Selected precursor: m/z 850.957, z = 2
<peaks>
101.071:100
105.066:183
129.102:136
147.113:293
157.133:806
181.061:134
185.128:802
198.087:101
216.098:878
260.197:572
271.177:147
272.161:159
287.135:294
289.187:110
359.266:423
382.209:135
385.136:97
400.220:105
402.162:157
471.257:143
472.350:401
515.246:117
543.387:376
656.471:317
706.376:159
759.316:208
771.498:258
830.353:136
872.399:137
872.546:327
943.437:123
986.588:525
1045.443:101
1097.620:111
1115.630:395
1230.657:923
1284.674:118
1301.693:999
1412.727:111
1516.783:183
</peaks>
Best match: ALSQADENTDLALVLK
ID confidence: almost certain, 99%
Theoretical neutral mass: 1699.8992 Da
Explained peaks: immonium Q 101.071, y1-H2O 129.102, y1 147.113, a2 157.133, b2 185.128, int. SQ-H2O 198.087, int. SQ 216.098, y2 260.197, b3 272.161, int. SQA 287.135, y3 359.266, b4-H2O 382.209, b4 400.220, int. SQAD 402.162, b5 471.257, y4 472.350, y5 543.387, y6 656.471, y13-H2O++ 706.376, y7 771.498, y8 872.546, y9 986.588, b10 1045.443, y10-H2O 1097.620, y10 1115.630, y11 1230.657, y12-NH3 1284.674, y12 1301.693, y13-NH3 1412.727, y14 1516.783

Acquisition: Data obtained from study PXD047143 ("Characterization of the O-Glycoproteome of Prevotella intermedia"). The sample originates from Prevotella intermedia ATCC 25611 = DSM 20706. Sample conditions: strain: ATCC 25611. Digest: trypsin. Acquisition instrument: Orbitrap Fusion Lumos.